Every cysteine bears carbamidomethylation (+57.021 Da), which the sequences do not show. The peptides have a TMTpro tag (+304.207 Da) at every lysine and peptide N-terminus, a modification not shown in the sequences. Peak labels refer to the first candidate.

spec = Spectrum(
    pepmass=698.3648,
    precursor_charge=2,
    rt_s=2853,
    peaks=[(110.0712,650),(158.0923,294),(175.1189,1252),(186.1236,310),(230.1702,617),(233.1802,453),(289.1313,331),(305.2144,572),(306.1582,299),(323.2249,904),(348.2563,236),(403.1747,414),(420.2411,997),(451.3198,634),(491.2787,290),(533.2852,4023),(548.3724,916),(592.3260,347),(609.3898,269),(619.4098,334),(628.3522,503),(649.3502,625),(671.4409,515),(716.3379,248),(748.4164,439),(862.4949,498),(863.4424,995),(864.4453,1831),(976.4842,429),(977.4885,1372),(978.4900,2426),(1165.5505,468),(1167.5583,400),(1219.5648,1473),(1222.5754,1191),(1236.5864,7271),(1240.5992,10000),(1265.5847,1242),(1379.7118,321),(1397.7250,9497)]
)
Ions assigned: 175.1189 y1 +R | 306.1582 y2 +M | 533.2852 y4 +IN | 976.4842 y9 | 420.2411 b1 +D | 491.2787 b2 +A | 592.3260 b3 +T | 649.3502 b4 +G | 748.4164 b5 +V | 863.4424 b6 +D | 158.0923 y1-NH3 | 289.1313 y2-NH3 | 403.1747 y3-NH3 | 305.2144 tag ion
Ranking:
- DATGVDINMR | confident
Mods: only the fixed ones; Molecular formula: C51[13C]7H99N15[15N]2O20S; Cleavages seen: 8 of 9; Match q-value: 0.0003; Source protein: Adenylate cyclase type 2 (Adcy2, P26769); Position in protein: 373-382; Measured neutral mass: 1394.715 Da

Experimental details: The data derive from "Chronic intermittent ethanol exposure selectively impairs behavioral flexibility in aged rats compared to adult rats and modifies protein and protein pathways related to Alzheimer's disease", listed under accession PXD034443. The origin of the sample is Rattus norvegicus. Conditions of this sample: material: hippocampus; time: aged (70 weeks old at start); tmt mix: ethanol gavage and water gavage rats; fraction: 15. For digestion, trypsin was used. Data acquired on Q Exactive HF.